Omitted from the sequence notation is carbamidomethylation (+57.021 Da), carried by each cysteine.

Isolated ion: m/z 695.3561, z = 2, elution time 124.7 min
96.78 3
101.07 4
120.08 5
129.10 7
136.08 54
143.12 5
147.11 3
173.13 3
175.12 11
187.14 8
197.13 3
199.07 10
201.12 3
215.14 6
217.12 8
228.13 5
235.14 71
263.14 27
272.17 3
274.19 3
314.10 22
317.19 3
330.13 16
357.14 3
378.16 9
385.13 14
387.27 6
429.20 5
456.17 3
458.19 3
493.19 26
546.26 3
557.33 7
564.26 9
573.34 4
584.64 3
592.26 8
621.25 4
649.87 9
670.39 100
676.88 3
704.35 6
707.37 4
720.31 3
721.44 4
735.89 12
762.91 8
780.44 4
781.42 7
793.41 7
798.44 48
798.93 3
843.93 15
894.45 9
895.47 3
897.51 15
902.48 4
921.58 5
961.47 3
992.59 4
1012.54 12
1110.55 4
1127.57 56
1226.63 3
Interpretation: YVDDVQPGELVR
ID confidence: high
PTMs: none | Elemental formula: C61H96N16O21 | Theoretical neutral mass: 1388.6936 Da | Precursor mass error: +2.9 ppm | Matched intensity: 69% | Bond coverage: 10 of 11 | Observed mass: 1388.698 Da | Order taken from the database: G8-E9
Annotation:
m/z 101.07: imm Q
m/z 136.08: imm Y
m/z 175.12: y1
m/z 228.13: int. VQ
m/z 235.14: a2
m/z 263.14: b2
m/z 274.19: y2
m/z 330.13: int. VDD
m/z 378.16: b3
m/z 387.27: y3
m/z 429.20: int. VDDV
m/z 458.19: int. DDVQ
m/z 493.19: b4
m/z 564.26: a5
m/z 573.34: y5
m/z 592.26: b5
m/z 670.39: y6
m/z 780.44: y7-H2O
m/z 781.42: y7-NH3
m/z 798.44: y7
m/z 897.51: y8
m/z 1012.54: y9
m/z 1110.55: y10-NH3
m/z 1127.57: y10
m/z 1226.63: y11

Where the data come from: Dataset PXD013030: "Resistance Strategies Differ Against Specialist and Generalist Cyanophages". The digesting enzyme was trypsin. Peptides were fragmented with HCD and the spectra were recorded on Q Exactive.